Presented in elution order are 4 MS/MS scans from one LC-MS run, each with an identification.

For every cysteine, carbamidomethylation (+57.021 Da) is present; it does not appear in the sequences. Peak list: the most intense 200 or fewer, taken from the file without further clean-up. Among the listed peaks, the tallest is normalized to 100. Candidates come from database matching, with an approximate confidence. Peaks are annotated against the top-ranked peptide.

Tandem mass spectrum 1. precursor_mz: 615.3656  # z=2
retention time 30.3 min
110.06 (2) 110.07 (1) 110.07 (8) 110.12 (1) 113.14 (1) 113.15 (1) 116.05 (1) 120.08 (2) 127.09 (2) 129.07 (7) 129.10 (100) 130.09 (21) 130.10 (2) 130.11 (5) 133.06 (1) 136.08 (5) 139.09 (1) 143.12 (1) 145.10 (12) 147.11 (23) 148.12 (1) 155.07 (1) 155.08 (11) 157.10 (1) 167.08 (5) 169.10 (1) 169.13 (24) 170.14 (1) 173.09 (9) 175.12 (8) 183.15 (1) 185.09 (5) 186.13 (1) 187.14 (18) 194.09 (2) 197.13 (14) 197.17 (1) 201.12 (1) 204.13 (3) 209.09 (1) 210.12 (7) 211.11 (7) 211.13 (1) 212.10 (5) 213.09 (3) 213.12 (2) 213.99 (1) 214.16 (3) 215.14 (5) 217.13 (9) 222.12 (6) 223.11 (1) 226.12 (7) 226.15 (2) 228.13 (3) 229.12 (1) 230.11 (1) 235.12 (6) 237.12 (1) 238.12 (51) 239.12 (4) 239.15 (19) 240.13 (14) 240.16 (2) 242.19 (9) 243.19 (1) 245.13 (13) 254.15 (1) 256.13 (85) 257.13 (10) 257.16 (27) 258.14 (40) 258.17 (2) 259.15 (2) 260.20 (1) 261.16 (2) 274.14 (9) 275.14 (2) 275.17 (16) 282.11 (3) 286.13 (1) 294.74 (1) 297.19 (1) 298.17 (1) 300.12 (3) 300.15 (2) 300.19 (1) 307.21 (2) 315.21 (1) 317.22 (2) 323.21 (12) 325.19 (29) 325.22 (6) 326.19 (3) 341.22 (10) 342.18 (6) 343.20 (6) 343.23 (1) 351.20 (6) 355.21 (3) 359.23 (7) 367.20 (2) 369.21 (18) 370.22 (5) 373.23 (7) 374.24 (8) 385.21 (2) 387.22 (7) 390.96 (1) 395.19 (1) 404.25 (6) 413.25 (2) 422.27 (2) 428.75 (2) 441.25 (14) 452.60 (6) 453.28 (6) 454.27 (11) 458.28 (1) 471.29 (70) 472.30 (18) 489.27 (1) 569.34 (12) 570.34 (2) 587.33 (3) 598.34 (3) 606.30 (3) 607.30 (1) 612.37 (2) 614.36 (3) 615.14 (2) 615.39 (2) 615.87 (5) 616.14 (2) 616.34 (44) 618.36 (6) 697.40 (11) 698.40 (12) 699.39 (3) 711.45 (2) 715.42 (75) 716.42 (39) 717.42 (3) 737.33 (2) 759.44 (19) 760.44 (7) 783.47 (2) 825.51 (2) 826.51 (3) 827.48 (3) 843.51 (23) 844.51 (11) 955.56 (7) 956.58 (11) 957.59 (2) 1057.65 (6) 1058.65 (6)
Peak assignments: y1 at 147.11, y2 at 275.17, y3 at 374.24, y4 at 471.29, y5 at 618.36, y6 at 715.42, y7 at 843.51, y9 at 1057.65, b2 at 173.09, b3 at 274.14, b4 at 387.22, b6 at 612.37, b7 at 759.44, b8 2+ at 428.75, b9 at 955.56, y1-H2O at 129.10, y1-NH3 at 130.09, y2-H2O at 257.16, y2-NH3 at 258.14, y4-H2O at 453.28, y4-NH3 at 454.27, b2-H2O at 155.08, b3-H2O at 256.13, b4-H2O at 369.21, b6-NH3 2+ at 298.17, a2 at 145.10, a4 at 359.23, internal PV-CO at 169.13, internal TI-CO at 187.14, internal PV at 197.13, internal TI at 215.14, internal PF-CO at 217.13, internal KP at 226.15, internal VQ at 228.13, internal IK at 242.19, internal PF at 245.13, internal PVQ at 325.19, internal TIK-H2O at 325.22, internal PFP at 342.18, internal TIK at 343.23, internal KPF at 373.23, internal PFPV at 441.25, imm F at 120.08, y1-H2O isotope at 130.11, y1 isotope at 148.12, internal PV-CO isotope at 170.14, internal IK isotope at 243.19, b3-H2O isotope at 257.13, y2-NH3 isotope at 259.15, b3 isotope at 275.14, internal PVQ isotope at 326.19, b4-H2O isotope at 370.22, y4 isotope at 472.30, y6 isotope at 716.42, y6 2nd isotope at 717.42, b7 isotope at 760.44, y7 isotope at 844.51, y9 isotope at 1058.65
Rank 1: ATTIKPFPVQK 0.99
Molecular formula: C58H96N14O15
Calculated mass: 1228.7180 Da
Share of listed intensity explained: 68%
Protein match: Pantetheine hydrolase VNN2 (VNN2, O95498)
Protein's organism: Homo sapiens

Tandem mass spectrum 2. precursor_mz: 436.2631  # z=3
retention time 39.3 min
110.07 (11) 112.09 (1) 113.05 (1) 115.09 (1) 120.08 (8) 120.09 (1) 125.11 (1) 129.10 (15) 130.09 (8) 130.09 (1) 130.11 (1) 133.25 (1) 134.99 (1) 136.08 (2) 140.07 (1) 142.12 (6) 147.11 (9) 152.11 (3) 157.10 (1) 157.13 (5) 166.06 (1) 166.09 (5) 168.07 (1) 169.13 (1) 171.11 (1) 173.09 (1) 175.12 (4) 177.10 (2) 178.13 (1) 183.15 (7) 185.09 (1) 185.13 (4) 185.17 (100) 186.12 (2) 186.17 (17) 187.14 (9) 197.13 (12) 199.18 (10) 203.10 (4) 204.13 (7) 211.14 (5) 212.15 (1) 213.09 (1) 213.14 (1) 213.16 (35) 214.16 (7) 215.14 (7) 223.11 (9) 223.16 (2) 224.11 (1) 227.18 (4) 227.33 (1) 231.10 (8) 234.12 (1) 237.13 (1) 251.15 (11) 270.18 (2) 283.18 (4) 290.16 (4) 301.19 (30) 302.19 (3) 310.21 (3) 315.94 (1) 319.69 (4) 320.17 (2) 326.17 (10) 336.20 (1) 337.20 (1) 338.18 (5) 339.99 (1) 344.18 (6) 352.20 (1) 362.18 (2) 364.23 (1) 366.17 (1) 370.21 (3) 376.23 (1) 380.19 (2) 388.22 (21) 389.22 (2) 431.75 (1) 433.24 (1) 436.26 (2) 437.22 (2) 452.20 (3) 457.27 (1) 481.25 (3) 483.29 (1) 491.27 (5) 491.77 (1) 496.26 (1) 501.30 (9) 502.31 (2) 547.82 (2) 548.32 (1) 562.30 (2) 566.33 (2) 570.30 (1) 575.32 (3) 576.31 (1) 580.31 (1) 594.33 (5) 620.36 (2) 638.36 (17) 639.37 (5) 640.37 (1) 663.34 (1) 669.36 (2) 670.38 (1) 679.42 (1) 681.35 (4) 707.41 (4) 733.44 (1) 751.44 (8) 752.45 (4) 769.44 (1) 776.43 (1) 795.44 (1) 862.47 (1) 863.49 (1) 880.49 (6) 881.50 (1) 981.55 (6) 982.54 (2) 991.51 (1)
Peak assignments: y1 at 147.11, y2 at 204.13, y3 at 301.19, y4 at 388.22, y5 at 501.30, y6 at 638.36, y6 2+ at 319.69, y7 at 751.44, y7 2+ at 376.23, y8 at 880.49, y9 2+ at 491.27, y10 2+ at 547.82, b2 at 213.16, y1-H2O at 129.10, y1-NH3 at 130.09, y2-H2O at 186.12, y3-H2O at 283.18, y4-H2O at 370.21, y5-H2O at 483.29, y6-H2O at 620.36, y7-H2O at 733.44, y8-H2O 2+ at 431.75, a2 at 185.17, precursor 3+ at 436.26, internal SP-CO at 157.10, internal SP at 185.09, internal LT-CO at 187.14, internal LT-H2O at 197.13, internal LL-CO at 199.18, internal TE-CO at 203.10, internal TE-H2O at 213.09, internal LT at 215.14, internal IH-CO at 223.16, internal LL at 227.18, internal TE at 231.10, internal IH at 251.15, internal HLS-H2O at 320.17, internal LTE-H2O at 326.17, internal HLS at 338.18, internal LTE at 344.18, internal EIH-H2O at 362.18, internal IHL at 364.23, internal EIH at 380.19, internal TEIH at 481.25, imm H at 110.07, y1-H2O isotope at 130.11, a2 isotope at 186.17, b2 isotope at 214.16, y3 isotope at 302.19, y4 isotope at 389.22, y9 2+ isotope at 491.77, y5 isotope at 502.31, y10 2+ isotope at 548.32, y6 isotope at 639.37, y6 2nd isotope at 640.37, y7 isotope at 752.45
Rank 1: VLLTEIHLSPGK 0.99
Molecular formula: C60H103N15O17
Calculated mass: 1305.7656 Da
Share of listed intensity explained: 75%
Protein match: Pantetheine hydrolase VNN2 (VNN2, O95498)
Protein's organism: Homo sapiens

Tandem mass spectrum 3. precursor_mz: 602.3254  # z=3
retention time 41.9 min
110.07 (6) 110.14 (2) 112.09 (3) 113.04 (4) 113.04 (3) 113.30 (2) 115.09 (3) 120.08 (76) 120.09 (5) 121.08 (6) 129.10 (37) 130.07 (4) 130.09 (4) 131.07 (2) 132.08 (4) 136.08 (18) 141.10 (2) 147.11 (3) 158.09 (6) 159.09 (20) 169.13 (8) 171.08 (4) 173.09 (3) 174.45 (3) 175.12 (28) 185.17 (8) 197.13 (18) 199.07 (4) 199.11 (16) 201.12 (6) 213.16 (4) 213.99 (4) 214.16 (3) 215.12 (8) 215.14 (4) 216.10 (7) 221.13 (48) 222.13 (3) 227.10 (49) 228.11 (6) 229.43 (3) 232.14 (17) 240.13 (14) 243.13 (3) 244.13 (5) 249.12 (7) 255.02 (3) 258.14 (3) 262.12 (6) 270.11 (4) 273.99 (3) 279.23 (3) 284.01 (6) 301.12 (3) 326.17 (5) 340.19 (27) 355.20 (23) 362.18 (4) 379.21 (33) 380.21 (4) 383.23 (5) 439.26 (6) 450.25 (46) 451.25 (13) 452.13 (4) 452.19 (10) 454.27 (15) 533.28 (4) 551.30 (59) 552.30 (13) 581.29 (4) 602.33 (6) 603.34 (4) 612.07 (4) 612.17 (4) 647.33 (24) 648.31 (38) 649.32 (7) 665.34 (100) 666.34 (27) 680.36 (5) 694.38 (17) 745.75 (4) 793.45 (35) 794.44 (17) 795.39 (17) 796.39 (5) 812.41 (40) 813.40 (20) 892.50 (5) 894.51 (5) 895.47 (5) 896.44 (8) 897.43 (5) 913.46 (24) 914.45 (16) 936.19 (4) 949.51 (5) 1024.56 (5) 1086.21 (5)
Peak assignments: y1 at 175.12, y2 at 232.14, y3 at 379.21, y4 at 450.25, y5 at 551.30, y6 at 665.34, y7 at 812.41, y8 at 913.46, b2 at 197.13, b3 at 326.17, b4 at 454.27, b6 at 680.36, b7 at 793.45, b8 at 892.50, y1-NH3 at 158.09, y2-NH3 at 215.12, y3-NH3 at 362.18, y5-H2O at 533.28, y6-H2O at 647.33, y6-NH3 at 648.31, y7-NH3 at 795.39, a2 at 169.13, internal TA at 173.09, internal LV-CO at 185.17, internal PE-CO at 199.11, internal VT at 201.12, internal LV at 213.16, internal EL-CO at 215.14, internal NT at 216.10, internal TF-CO at 221.13, internal PE at 227.10, internal EK-H2O at 240.13, internal EL at 243.13, internal TF at 249.12, internal EK at 258.14, internal FN at 262.12, internal PEL at 340.19, internal PEK at 355.20, internal PELV at 439.26, internal PEKPE at 581.29, internal PEKPEL at 694.38, imm R-NH3 at 112.09, imm F at 120.08, imm F isotope at 121.08, internal TF-CO isotope at 222.13, internal PE isotope at 228.11, y3 isotope at 380.21, y4 isotope at 451.25, y5 isotope at 552.30, y6-NH3 isotope at 649.32, y6 isotope at 666.34, y7-NH3 isotope at 796.39, y8 isotope at 914.45
Rank 1: VPEKPELVTFNTAFGR 0.99
Molecular formula: C83H129N21O24
Calculated mass: 1803.9519 Da
Share of listed intensity explained: 77%
Protein match: Pantetheine hydrolase VNN2 (VNN2, O95498)
Protein's organism: Homo sapiens

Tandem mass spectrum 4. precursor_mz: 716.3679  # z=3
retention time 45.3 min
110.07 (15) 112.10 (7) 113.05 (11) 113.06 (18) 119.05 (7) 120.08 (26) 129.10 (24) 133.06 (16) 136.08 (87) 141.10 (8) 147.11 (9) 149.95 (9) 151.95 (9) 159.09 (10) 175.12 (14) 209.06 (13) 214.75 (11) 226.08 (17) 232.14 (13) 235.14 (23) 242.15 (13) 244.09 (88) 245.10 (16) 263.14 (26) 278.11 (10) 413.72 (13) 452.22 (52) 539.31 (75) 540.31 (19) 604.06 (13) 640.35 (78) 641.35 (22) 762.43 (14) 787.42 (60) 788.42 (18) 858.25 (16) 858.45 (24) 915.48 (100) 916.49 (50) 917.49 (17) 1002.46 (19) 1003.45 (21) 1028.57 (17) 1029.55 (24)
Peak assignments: y1 at 175.12, y2 at 232.14, y5 at 539.31, y6 at 640.35, y7 at 787.42, y8 at 858.45, y9 at 915.48, y10 at 1028.57, b8-H2O at 1002.46, b8-NH3 at 1003.45, internal EN-H2O at 226.08, internal VY-CO at 235.14, internal LGA at 242.15, internal EN at 244.09, internal VY at 263.14, imm H at 110.07, imm F at 120.08, imm Y at 136.08, internal EN isotope at 245.10, y5 isotope at 540.31, y6 isotope at 641.35, y7 isotope at 788.42, y9 isotope at 916.49, y9 2nd isotope at 917.49
Rank 1: QKEENEVYVLGAFTGLHGR 0.90
Molecular formula: C95H147N27O30
Calculated mass: 2146.0807 Da
Share of listed intensity explained: 74%
Protein match: Pantetheine hydrolase VNN2 (VNN2, O95498)
Protein's organism: Homo sapiens

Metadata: The sample was obtained from Homo sapiens. These are HCD spectra.